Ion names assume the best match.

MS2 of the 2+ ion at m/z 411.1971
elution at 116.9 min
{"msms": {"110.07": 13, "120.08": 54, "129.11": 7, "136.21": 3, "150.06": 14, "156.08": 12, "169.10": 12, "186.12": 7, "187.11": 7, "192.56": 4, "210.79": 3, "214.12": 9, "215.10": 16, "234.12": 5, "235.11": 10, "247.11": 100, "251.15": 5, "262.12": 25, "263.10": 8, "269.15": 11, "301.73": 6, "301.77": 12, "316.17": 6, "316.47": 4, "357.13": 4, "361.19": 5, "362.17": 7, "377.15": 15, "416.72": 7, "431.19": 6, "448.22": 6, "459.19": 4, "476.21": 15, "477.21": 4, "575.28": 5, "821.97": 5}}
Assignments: 247.11: y2; 120.08: immonium F; 262.12: FN internal; 215.10: b2; 377.15: DFN internal; 476.21: b4; 150.06: y1; 235.11: DF-CO internal; 214.12: NV internal; 263.10: DF internal; 187.11: a2; 362.17: b3; 186.12: NV-CO internal; 234.12: FN-CO internal; 575.28: b5; 361.19: FNV internal; 459.19: b4-NH3
Call: VDFNVPM
Estimated probability: 98%
PTMs: none
Molecular formula: C37H56N8O11S
Calculated monoisotopic mass: 820.3789 Da
Mass error: +0.9 ppm
Intensity explained: 70%
Bonds covered: 5 of 6
Measured neutral mass: 820.380 Da

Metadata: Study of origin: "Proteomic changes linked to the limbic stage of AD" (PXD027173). Sampled organism(s): Homo sapiens. Conditions of this sample: material: brain tissue, entorhinal cortex; clinical group: Alzheimer's disease (Braak stage III-IV); extract: NAS-d3 chemical acetylation, unenriched peptides (global proteome and acetylome). Proteins were cut into peptides with trypsin. MS instrument: Q Exactive HF | fragmentation: HCD.